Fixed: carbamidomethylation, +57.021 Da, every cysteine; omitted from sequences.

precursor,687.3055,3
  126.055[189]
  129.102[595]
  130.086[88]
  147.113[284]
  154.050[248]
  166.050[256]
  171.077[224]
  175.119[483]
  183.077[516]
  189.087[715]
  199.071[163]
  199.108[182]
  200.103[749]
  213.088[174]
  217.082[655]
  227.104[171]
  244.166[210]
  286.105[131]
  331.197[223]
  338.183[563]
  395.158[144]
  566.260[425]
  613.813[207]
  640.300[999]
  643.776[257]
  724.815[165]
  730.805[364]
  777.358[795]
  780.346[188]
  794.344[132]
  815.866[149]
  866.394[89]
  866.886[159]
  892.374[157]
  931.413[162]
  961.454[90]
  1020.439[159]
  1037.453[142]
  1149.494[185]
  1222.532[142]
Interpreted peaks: 175.119 (y_1); 183.077 (b_2-NH3); 200.103 (b_2); 640.300 (y_5); 643.776 (y_10^2+); 730.805 (y_12^2+); 777.358 (y_6); 780.346 (y_13^2+); 815.866 (y_14^2+); 866.394 (y_15^2+); 892.374 (y_7); 1020.439 (y_8); 1149.494 (y_9)
Top hit: AQETAVSSHEQDHPACHR
Reliability: almost certain
Alternative assignments: nothing close
Modifications: only the fixed ones | Calculated monoisotopic mass: 2058.8926 Da | Explained intensity: 43% | Specificity: one end was not made by the enzyme | Residues the ladder does not order: A1-Q2, P14-H17

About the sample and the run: Proteolytic enzyme: trypsin. Mass spectrometer used: Q Exactive.